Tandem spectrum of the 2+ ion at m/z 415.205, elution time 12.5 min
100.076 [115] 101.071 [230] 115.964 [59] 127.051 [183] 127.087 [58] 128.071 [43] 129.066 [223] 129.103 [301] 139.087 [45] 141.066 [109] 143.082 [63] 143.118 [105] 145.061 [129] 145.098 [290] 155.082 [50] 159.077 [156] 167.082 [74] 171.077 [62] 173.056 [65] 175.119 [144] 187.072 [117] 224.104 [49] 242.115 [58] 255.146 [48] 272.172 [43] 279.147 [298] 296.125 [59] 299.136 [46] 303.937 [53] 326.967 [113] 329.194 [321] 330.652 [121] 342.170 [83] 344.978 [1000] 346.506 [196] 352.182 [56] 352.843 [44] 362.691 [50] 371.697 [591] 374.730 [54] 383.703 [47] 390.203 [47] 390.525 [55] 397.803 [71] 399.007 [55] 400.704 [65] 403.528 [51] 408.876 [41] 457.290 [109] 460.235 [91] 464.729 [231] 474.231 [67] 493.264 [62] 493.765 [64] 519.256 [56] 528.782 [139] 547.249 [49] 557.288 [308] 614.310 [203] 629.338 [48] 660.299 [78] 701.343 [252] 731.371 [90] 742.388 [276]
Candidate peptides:
#1 GASGPMGPR (confident)
PTMs: none; Elemental formula: C33H56N12O11S; Explained intensity: 28%; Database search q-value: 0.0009; Measured neutral mass: 828.395 Da; Peptide ends: one end was not made by the enzyme
Annotated peaks:
mz,ion
101.071,a2
129.066,b2
175.119,y1
224.104,int SGP-H2O
242.115,int SGP
255.146,y2-NH3
272.172,y2
279.147,y5^2
329.194,y3
342.170,y7-H2O^2
460.235,y4
557.288,y5
614.310,y6
701.343,y7

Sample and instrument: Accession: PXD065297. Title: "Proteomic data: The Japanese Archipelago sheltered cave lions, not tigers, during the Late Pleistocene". Experimental condition: organism: Panthera leo; material: bone; setting: modern museum specimen; extract: ammonium bicarbonate extraction, trypsin digestion. Enzyme: trypsin. Setup: Orbitrap Exploris 480, HCD.